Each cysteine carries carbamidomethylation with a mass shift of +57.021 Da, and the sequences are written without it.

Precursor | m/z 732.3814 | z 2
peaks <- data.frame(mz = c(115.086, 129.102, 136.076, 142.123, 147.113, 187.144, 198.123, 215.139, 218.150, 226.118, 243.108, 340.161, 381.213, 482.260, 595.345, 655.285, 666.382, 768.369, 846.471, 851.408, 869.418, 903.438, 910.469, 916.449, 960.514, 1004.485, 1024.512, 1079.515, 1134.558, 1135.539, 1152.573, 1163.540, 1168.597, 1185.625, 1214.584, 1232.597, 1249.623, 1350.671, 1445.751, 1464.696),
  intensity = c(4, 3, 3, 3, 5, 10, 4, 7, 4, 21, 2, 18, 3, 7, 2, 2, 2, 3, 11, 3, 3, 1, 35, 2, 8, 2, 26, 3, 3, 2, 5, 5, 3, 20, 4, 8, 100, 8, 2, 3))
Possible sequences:
1) ITPQNPM(ox)AITYAK: 0.99
Modified residues: oxidation on M7; Calculated monoisotopic mass: 1462.7490 Da; Precursor error: -0.5 ppm; Matched intensity: 91%; Observed mass: 1462.748 Da
Peaks accounted for: 1249.62 [y11], 910.47 [y8], 1024.51 [y9], 226.12 [int. PQ], 1185.63 [y11-CH4SO], 340.16 [int. PQN], 846.47 [y8-CH4SO], 187.14 [a2], 960.51 [y9-CH4SO], 1232.60 [y11-NH3], 1350.67 [y12], 215.14 [b2], 482.26 [y4], 1152.57 [y10], 147.11 [y1], 218.15 [y2], 198.12 [int. PQ-CO], 869.42 [b8], 129.10 [y1-H2O], 136.08 [imm Y], 381.21 [y3], 851.41 [b8-H2O], 1134.56 [y10-H2O], 666.38 [y6], 595.35 [y5], 655.29 [int. PQNPM(ox)A], 1135.54 [y10-NH3], 243.11 [int. QN]

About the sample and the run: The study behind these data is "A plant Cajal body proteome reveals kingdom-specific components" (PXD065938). Organism of origin: Nicotiana benthamiana. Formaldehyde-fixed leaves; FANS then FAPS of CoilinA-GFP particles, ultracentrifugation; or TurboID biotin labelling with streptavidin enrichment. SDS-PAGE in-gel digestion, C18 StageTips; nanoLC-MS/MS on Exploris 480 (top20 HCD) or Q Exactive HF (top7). Conditions of this sample: material: leaf nuclear fractions and isolated Cajal bodies; extract: fluorescence-activated sorted nuclei and particles, crosslink reversed; method: label-free, Orbitrap Exploris 480, top20 HCD; pooled peak list. The peptides result from digestion with trypsin. The software merged each recognised isotope cluster into one peak at charge 1.